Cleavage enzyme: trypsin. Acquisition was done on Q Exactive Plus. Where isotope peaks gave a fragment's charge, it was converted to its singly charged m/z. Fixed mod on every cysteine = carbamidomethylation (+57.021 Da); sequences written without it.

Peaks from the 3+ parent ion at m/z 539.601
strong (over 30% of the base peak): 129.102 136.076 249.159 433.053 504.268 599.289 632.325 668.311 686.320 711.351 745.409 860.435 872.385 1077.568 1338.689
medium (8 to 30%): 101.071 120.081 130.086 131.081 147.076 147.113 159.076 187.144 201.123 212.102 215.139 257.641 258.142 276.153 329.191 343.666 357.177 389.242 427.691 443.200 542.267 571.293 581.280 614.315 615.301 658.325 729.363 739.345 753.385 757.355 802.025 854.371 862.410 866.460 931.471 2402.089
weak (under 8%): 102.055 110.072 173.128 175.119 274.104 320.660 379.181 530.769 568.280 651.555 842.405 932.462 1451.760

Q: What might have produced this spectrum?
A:
1. GGRGDVGSADIQDLEK (confidence 0.99)

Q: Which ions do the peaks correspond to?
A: 101.071 is Q immonium, 102.055 is E immonium, 129.102 is y1-H2O, 130.086 is y1-NH3, 131.081 is internal-SA-CO, 147.113 is y1, 159.076 is internal-SA, 258.142 is y2-H2O, 274.104 is internal-SAD, 276.153 is y2, 343.666 is b8 2+, 357.177 is internal-DIQ, 379.181 is b9 2+, 389.242 is y3, 427.691 is b10-H2O 2+, 443.200 is b5, 504.268 is y4, 542.267 is b6, 571.293 is a7, 581.280 is b7-H2O, 599.289 is b7, 614.315 is y5-H2O, 615.301 is y5-NH3, 632.325 is y5, 658.325 is a8, 668.311 is b8-H2O, 686.320 is b8, 729.363 is a9, 739.345 is b9-H2O, 745.409 is y6, 757.355 is b9, 854.371 is b10-H2O, 860.435 is y7, 872.385 is b10, 931.471 is y8

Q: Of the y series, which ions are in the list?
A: y1, y2, y3, y4, y5, y6, y7 and y8.

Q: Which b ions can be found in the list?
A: b5, b6, b7, b8, b9 and b10.

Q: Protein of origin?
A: Signal recognition particle receptor subunit beta (SRPRB, Q9Y5M8), residues 250 to 265.

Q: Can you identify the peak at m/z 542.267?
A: The ion b6 accounts for m/z 542.267: the first 6 residues (GGRGDV), charge 1+.